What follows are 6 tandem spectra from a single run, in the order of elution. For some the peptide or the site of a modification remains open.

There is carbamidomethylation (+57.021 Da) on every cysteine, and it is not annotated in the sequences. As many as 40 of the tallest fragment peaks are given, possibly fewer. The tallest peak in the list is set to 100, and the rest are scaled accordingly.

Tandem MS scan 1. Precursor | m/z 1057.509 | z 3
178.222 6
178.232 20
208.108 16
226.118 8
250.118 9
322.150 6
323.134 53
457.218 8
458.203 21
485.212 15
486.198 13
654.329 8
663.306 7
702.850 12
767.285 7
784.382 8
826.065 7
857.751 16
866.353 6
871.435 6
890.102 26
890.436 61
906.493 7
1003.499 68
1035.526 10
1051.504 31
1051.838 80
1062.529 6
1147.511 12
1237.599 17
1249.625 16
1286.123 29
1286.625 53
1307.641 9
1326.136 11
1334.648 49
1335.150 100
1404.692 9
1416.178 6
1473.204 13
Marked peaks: b_2-H2O at 208.108; b_2 at 226.118; b_3-H2O at 322.150; b_3-NH3 at 323.134; b_4-H2O at 485.212; b_4-NH3 at 486.198; y_11 2+ at 654.329; int PPPQQN[Deamidated] at 663.306; y_12 2+ at 702.850; y_7 at 871.435; y_17 2+ at 1003.499; p-H2O 3+ at 1051.504; p-NH3 3+ at 1051.838; b_10-H2O at 1147.511; y_21 2+ at 1237.599; y_22 2+ at 1286.123; y_22 2+ isotope at 1286.625; y_11 at 1307.641; y_23-NH3 2+ at 1326.136; y_23 2+ at 1334.648; y_23 2+ isotope at 1335.150; y_12 at 1404.692; y_24 2+ at 1416.178; y_25 2+ at 1473.204
Possible sequences:
1. QPNYPPPQQN[Deamidated]SRPNFPPPQNNPTQQQR (85%)

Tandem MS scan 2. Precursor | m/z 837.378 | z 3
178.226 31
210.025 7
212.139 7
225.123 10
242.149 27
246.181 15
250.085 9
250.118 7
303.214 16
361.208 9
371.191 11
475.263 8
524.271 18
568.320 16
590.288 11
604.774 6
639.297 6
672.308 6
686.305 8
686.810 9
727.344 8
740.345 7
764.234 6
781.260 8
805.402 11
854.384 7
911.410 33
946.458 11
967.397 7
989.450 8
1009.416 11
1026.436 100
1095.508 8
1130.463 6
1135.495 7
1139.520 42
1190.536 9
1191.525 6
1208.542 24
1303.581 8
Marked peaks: y_22 2+ at 1190.536
Possible sequences:
1. EQPETAATIIVDADMM[Oxidation]TMSPADR as its M+1 isotope (15%)
2. EQPETAATIIVDADM[Oxidation]MTMSPADR as its M+1 isotope (10%)
3. EQPETAATIIVDADMMTM[Oxidation]SPADR as its M+1 isotope (10%)

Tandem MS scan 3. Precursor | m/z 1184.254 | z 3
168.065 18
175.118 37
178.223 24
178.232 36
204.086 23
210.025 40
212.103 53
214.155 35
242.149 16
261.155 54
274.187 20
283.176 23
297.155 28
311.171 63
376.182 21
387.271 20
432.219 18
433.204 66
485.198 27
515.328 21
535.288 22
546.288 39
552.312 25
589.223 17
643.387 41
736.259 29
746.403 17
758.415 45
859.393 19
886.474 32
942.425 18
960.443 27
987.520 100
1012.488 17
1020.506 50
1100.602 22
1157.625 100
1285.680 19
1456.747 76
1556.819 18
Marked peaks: y_1 at 175.118; int PN at 212.103; a_2 at 214.155; b_2 at 242.149; y_2 at 274.187; int PNV at 311.171; y_3 at 387.271; y_4 at 515.328; b_5-NH3 at 535.288; b_5 at 552.312; y_5 at 643.387; y_6 at 758.415; y_7 at 886.474; y_8 at 987.520; y_9 at 1100.602; y_10 at 1157.625; y_11 at 1285.680; y_13 at 1456.747
Possible sequences:
1. QIPNVPAQ[Deamidated]SGFQETPIGNDVGNQGLTQDQQLVR as its M+1 isotope (45%)
2. QIPNVPAQSGFQ[Deamidated]ETPIGNDVGNQGLTQDQQLVR as its M+1 isotope (40%)

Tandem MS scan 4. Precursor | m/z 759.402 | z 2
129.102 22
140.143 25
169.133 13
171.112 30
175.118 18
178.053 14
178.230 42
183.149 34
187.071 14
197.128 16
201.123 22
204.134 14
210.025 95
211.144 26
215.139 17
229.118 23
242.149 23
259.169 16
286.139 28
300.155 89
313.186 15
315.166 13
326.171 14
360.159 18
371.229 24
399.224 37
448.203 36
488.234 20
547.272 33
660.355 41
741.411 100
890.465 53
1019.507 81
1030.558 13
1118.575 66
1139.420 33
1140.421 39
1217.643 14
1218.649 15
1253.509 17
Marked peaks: y_1-H2O at 129.102; b_2 at 171.112; int GE at 187.071; int EV-CO at 201.123; y_2 at 204.134; int EV at 229.118; int GEV at 286.139; b_3 at 300.155; y_3-H2O at 315.166; int VEM at 360.159; a_4 at 371.229; b_4 at 399.224; y_4 at 448.203; y_5 at 547.272; y_6 at 660.355; y_7-H2O at 741.411; y_8 at 890.465; y_9 at 1019.507; y_10 at 1118.575; y_11 at 1217.643; y_11 isotope at 1218.649
Possible sequences:
1. LGEVVEMVLVDEGK as its M+1 isotope (99%)

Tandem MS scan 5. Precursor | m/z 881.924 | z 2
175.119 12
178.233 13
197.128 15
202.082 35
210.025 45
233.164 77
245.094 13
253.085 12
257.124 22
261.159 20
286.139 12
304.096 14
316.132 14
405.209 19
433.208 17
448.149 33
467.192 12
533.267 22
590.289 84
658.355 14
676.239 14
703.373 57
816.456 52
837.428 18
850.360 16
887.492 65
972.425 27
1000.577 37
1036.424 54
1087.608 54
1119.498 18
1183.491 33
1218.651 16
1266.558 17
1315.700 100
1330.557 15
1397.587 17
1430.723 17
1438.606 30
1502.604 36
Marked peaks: b_3 at 202.082; int GMD at 304.096; int PMS at 316.132; y_4 at 405.209; b_5 at 448.149; y_6 at 533.267; y_7 at 590.289; y_14 2+ at 658.355; b_7 at 676.239; y_8 at 703.373; y_9 at 816.456; y_10 at 887.492; y_11 at 1000.577; y_12 at 1087.608; y_13 at 1218.651; y_14 at 1315.700; y_15 at 1430.723
Possible sequences:
1. SGGMDPMSLALLGGAGNSK (99%)

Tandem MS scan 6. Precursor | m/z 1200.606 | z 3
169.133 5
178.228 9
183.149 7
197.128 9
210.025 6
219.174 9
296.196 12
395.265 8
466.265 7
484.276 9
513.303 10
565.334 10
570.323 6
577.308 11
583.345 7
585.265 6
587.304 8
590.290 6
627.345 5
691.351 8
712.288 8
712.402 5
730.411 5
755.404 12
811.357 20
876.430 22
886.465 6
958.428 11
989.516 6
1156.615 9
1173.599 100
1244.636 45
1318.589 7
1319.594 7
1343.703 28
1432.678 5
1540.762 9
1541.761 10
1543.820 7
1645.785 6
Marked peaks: int PV-CO at 169.133; int PV at 197.128; int PVV at 296.196; int PVVV at 395.265; b_5-H2O at 466.265; b_5 at 484.276; b_6-H2O at 565.334; y_5 at 577.308; b_6 at 583.345; y_11 2+ at 587.304; y_6 at 691.351; b_7-H2O at 712.402; b_7 at 730.411; y_8 at 876.430; y_9 at 989.516; y_11 at 1173.599; y_12 at 1244.636; y_13 at 1343.703; b_15 at 1540.762; b_15 isotope at 1541.761; y_15 at 1543.820
Possible sequences:
1. STPVVVFPEN[Deamidated]GGQQVPSPSFSIVAPSLGQNPASFR as its M+1 isotope (75%)

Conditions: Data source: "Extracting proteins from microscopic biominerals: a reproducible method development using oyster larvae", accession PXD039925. The sample material stems from Magallana hongkongensis. Method development for extracting proteins from microscopic biominerals, using the larval shells of the Hong Kong oyster. Shell proteins were extracted and analysed by bottom-up proteomics to establish a reproducible workflow. Larval shell proteins resuspended in 8 M urea, reduced with TCEP, alkylated with iodoacetamide, quenched with DTT, trypsin digested, C18 desalted; nanoLC (Ultimate 3000) with Orbitrap Fusion Lumos MS/MS. Experimental condition: material: larval shell; time: larva. Protease: trypsin. Fragmentation: HCD; instrument: Orbitrap Fusion Lumos.